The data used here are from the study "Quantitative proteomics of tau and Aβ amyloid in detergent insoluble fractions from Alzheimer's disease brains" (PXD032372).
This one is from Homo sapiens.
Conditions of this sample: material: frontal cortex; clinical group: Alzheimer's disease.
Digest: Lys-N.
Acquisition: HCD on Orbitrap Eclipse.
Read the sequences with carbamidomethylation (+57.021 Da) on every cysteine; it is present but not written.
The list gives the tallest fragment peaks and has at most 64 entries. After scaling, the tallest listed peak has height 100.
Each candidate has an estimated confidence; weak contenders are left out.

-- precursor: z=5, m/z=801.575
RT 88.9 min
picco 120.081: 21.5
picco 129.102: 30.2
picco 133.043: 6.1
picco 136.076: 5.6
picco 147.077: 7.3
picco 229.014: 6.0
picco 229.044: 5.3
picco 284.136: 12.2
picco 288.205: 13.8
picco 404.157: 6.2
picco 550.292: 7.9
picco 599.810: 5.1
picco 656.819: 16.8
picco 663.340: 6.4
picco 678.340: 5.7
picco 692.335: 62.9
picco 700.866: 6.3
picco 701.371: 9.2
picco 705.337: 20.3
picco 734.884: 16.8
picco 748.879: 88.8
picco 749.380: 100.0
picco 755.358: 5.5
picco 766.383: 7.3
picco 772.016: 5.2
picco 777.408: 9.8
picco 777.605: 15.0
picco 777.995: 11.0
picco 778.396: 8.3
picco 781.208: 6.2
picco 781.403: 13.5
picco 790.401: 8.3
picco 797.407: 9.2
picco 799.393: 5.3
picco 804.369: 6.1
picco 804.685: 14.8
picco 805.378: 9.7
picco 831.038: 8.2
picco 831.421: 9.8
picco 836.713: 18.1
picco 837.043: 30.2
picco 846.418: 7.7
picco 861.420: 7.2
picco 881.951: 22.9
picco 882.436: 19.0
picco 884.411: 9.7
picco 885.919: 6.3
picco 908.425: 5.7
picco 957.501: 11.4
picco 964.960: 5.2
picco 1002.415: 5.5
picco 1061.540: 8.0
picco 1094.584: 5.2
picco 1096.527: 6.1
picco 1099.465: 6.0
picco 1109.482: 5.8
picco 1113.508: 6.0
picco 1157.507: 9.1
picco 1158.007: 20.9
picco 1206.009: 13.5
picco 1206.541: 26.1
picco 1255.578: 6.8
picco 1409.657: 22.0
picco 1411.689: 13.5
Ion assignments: {"147.077": "y1 +Q", "284.136": "y2 +H", "882.436": "y6", "1096.527": "y8 +VD", "1409.657": "y11 +PTD", "705.337": "y11^2", "805.378": "y13^2 +TV", "1157.507": "y19^2", "772.016": "y19^3", "1206.009": "y20^2 +P", "804.369": "y20^3", "836.713": "y21^3 +P", "404.157": "b3 +KCD", "656.819": "b12^2", "692.335": "b13^2 +A", "748.879": "b14^2 +L", "797.407": "b15^2 +P", "120.081": "immonium F", "133.043": "immonium C(cam)", "749.380": "b14^2 iso1", "837.043": "y21^3 iso1", "1158.007": "y19^2 iso1"}
Peptide: KCDPDAARAIVDALPPPCESACTVPTDVDKWFHHQ (0.90)
Molecular formula: C173H263N49O55S3; Calculated monoisotopic mass: 4002.8451 Da; Matched intensity: 56%; Bond coverage: 12 of 34; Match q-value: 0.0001; Protein: Inorganic pyrophosphatase (PPA1, Q15181); Protein positions: 253-287; Organism: Homo sapiens; Measured neutral mass: 4002.839 Da; Stretches of unproven order: K1-D3, P4-D12, P17-C22, T23-V24, P25-D27, V28-D29, K30-H33